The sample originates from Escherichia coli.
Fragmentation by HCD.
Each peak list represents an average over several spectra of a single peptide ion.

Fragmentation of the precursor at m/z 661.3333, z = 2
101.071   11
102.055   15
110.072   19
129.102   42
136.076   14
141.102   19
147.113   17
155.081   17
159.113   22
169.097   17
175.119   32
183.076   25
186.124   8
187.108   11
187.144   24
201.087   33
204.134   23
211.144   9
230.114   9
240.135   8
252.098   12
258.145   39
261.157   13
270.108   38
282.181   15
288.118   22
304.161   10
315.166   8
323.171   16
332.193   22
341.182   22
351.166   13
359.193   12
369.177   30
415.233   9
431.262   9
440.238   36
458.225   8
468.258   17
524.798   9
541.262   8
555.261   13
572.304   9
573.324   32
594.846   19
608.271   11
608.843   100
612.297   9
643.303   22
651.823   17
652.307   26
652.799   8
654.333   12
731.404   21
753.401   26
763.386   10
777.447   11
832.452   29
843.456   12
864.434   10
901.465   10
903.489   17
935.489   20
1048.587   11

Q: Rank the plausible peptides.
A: EASV[Dioxidation]ATATQVQGK
ID confidence: near certain, 99%

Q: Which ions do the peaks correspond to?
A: 129.10 y1-18, 270.11 b3-18, 201.09 b2, 832.45 y8, 183.08 b2-18, 204.13 y2, 332.19 y3, 288.12 b3, 731.40 y7, 147.11 y1, 903.49 y9, 102.06 a1, 187.11 y2-17, 101.07 imm. Q, 431.26 y4, 315.17 y3-17, 186.12 y2-18